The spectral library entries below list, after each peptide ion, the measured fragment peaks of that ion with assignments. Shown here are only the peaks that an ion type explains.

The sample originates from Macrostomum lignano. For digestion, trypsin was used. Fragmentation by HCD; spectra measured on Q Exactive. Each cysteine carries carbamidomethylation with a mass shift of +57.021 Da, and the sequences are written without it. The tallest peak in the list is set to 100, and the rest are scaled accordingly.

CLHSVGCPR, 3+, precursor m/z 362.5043
BEGIN PEAKS
    110.072 76 <H immonium>
    133.043 42 <a1>
    136.590 10 <y2++>
    175.119 48 <y1>
    226.119 16 <internal SVG-H2O>
    240.605 9 <b4-H2O++>
    244.129 14 <internal SVG>
    246.128 14 <a2>
    255.145 47 <y2-NH3>
    272.172 97 <y2>
    411.181 30 <b3>
    432.202 18 <y3>
    480.203 11 <b4-H2O>
    489.224 100 <y4>
    498.213 15 <b4>
    588.294 13 <y5>
    654.307 9 <b6>
    675.325 28 <y6>
END PEAKS
How sure: 0.99